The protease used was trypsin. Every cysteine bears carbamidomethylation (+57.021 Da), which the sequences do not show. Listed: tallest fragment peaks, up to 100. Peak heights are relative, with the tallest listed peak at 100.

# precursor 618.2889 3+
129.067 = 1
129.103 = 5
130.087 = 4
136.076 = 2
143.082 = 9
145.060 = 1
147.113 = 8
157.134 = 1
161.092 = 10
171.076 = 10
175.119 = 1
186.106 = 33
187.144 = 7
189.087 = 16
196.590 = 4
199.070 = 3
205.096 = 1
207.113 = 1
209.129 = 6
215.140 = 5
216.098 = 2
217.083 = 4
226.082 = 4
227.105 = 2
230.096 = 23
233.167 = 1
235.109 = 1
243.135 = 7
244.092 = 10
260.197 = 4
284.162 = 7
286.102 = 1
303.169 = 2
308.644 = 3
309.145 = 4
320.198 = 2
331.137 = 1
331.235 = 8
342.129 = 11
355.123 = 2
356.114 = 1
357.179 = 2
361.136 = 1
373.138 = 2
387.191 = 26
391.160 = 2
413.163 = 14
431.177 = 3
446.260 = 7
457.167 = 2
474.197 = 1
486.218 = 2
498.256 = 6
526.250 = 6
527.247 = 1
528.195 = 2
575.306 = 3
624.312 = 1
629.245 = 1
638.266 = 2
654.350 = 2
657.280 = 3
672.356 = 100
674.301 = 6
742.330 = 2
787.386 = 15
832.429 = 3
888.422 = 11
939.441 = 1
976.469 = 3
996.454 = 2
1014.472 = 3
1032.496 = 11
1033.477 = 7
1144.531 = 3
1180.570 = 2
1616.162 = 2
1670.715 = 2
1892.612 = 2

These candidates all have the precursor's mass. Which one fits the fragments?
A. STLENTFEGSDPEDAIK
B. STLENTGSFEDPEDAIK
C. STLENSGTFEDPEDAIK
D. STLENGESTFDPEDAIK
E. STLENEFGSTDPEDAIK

Answer: E (STLENEFGSTDPEDAIK). Matched b and y ion counts: 8 for A, 8 for B, 8 for C, 8 for D and 11 for E.

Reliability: 99%
Matched peaks: 129.10: y1-H2O, 130.09: y1-NH3, 145.06: int GS, 147.11: y1, 161.09: a2, 171.08: b2-H2O, 187.14: int TL-CO, 189.09: b2, 199.07: int TD-H2O, 205.10: int FG, 215.14: int TL, 216.10: int EN-CO, 217.08: int TD, 226.08: int EN-H2O, 227.11: int PE, 243.14: int LE, 244.09: int EN, 260.20: y2, 284.16: b3-H2O, 331.24: y3, 342.13: int DPE, 355.12: int ENE-H2O, 357.18: int LEN, 361.14: int GSTD, 373.14: int ENE, 391.16: int NEF, 446.26: y4, 486.22: int LENE, 526.25: int PEDAI, 527.25: b5-H2O, 575.31: y5, 654.35: y6-H2O, 657.28: b6-NH3, 672.36: y6, 674.30: b6, 787.39: y7, 888.42: y8, 1014.47: y10-H2O, 1032.50: y10